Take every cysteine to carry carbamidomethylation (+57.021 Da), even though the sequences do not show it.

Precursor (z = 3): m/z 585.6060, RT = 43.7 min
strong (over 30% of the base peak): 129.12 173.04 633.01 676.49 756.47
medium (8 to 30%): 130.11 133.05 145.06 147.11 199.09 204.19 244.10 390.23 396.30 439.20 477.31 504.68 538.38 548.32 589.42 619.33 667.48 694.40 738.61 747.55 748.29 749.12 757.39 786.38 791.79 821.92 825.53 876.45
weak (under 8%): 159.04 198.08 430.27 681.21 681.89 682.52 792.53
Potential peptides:
1) DGACSSSTLKEAASWGK 99%
Molecular formula: C72H115N21O28S
Error: +1.2 ppm
Matched intensity: 76%
Cleavages seen: 12 of 16
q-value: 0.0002
Neutral mass: 1753.796 Da
Fragment ions:
- y14²⁺, 756.47
- y13²⁺, 676.49
- b2, 173.04
- y12²⁺, 633.01
- y1-H2O, 129.12
- y7 or b8-H2O, 748.29
- b3, 244.10
- y2, 204.19
- y6, 619.33
- y11²⁺, 589.42
- y8, 876.45
- y14³⁺ or b10²⁺, 504.68
- y15²⁺, 791.79
- a2, 145.06
- y14-H2O²⁺, 747.55
- y4, 477.31
- y3, 390.23
- y5, 548.32
- y13-H2O²⁺, 667.48
- y1, 147.11
- y8²⁺, 439.20
- imm. W, 159.04

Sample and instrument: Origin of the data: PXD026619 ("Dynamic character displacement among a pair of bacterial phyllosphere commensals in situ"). Species listed for the study: Rhizobium sp. Leaf68 and Sphingomonas sp. Leaf257. Proteolysis: trypsin. Spectra from Orbitrap Fusion, fragmentation method HCD. Fragment m/z values are accurate only to about 0.5.